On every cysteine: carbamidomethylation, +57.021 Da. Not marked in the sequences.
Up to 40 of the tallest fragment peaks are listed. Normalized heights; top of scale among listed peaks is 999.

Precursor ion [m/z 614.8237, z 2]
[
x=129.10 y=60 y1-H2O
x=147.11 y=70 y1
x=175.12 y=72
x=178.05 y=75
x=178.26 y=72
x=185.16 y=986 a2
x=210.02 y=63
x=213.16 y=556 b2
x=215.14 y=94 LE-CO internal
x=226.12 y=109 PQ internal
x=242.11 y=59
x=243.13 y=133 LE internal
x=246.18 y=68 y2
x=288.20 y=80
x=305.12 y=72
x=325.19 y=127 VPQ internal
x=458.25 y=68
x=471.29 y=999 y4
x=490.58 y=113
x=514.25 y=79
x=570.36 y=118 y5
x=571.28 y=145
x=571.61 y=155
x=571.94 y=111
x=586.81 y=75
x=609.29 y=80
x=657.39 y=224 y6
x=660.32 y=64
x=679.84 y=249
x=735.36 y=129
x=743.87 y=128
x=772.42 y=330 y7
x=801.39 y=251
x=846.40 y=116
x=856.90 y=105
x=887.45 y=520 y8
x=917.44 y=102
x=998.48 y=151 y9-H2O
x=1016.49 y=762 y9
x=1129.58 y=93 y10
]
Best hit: VLEDN[Deamidated]SVPQVK
Confidence: almost certain, 99%
Alternative assignments: none
Chemical formula: C53H89N13O20; Theoretical neutral mass: 1227.6347 Da; Bonds covered: 9 of 10; From protein: Pyruvate dehydrogenase E1 component subunit beta, mitochondrial (Pdhb, Q9D051); Residues: 337-347; Species: Mus musculus; Observed mass: 1227.633 Da

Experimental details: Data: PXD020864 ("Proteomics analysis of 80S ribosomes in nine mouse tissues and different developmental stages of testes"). Organism(s): Mus musculus. The study profiles the protein composition of 80S monosomes purified from nine adult mouse tissues to look for tissue-specific ribosome heterogeneity. It also profiles testes at 1, 2, 3 and 4 weeks after birth to follow ribosome composition during testis development. Experimental condition: material: kidney; time: adult; extract: 80S ribosome (monosome) proteins. Proteins were cut into peptides with trypsin. The peptide ions were fragmented by HCD; the mass spectrometer was Orbitrap Fusion Lumos.